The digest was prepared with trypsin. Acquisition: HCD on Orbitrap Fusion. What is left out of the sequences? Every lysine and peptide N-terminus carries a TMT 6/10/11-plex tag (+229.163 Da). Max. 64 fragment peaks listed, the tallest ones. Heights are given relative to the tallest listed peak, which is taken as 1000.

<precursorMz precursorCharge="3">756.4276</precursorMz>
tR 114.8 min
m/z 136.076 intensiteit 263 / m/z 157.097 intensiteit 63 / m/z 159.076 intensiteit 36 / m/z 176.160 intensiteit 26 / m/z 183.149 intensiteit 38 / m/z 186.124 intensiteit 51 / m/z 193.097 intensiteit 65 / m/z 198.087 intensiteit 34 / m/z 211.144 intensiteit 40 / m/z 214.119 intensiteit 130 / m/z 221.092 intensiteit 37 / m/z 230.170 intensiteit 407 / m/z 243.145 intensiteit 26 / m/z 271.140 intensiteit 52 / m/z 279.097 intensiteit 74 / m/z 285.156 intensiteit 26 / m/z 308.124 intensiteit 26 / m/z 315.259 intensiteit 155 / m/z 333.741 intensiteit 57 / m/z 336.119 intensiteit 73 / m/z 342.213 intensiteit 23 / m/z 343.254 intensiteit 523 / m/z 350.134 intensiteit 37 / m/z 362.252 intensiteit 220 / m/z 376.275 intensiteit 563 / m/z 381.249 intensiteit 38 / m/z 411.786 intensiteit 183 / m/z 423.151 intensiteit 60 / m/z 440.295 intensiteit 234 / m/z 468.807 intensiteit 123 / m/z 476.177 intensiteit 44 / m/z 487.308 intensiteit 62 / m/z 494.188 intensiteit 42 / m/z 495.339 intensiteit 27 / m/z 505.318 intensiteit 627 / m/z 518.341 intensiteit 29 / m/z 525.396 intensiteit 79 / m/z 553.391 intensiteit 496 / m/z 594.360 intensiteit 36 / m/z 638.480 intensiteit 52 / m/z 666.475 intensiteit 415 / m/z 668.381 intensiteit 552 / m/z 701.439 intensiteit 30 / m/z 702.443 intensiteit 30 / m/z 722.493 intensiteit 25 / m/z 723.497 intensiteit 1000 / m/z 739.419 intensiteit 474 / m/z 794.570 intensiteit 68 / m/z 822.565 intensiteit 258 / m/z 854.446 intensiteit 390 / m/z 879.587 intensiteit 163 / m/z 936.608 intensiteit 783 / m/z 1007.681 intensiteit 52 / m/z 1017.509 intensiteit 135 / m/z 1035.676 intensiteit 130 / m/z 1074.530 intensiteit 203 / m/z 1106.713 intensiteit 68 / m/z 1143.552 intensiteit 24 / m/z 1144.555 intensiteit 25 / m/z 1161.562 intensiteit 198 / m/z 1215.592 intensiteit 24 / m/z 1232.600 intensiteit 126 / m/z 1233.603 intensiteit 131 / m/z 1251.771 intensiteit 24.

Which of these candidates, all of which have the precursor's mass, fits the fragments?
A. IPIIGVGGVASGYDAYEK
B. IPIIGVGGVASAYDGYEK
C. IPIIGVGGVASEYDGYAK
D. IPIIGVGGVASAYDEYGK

The answer is A. b and y ion matches: 18 for A, 15 for B, 13 for C and 13 for D.

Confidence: secure
Annotated peaks: [(136.08, "immonium Y"), (157.10, "internal-GV"), (159.08, "internal-AS"), (183.15, "internal-PI-CO"), (193.10, "internal-GY-CO"), (211.14, "internal-PI"), (214.12, "internal-GVG"), (221.09, "internal-GY"), (230.17, "cleaved tag"), (271.14, "internal-GVGG"), (279.10, "internal-YD"), (285.16, "internal-GGVA"), (308.12, "internal-SGY"), (315.26, "a1"), (336.12, "internal-GYD"), (343.25, "b1"), (350.13, "internal-YDA"), (376.28, "y1"), (381.25, "internal-PIIG"), (423.15, "internal-SGYD"), (487.31, "y2-H2O"), (505.32, "y2"), (525.40, "a3"), (553.39, "b3"), (638.48, "a4"), (666.48, "b4"), (668.38, "y3"), (723.50, "b5"), (739.42, "y4"), (794.57, "a6"), (822.57, "b6"), (854.45, "y5"), (879.59, "b7"), (936.61, "b8"), (1007.68, "a9"), (1017.51, "y6"), (1035.68, "b9"), (1074.53, "y7"), (1106.71, "b10"), (1143.55, "y8-H2O"), (1144.56, "y8-H2O M+1"), (1161.56, "y8"), (1232.60, "y9"), (1233.60, "y9 M+1")]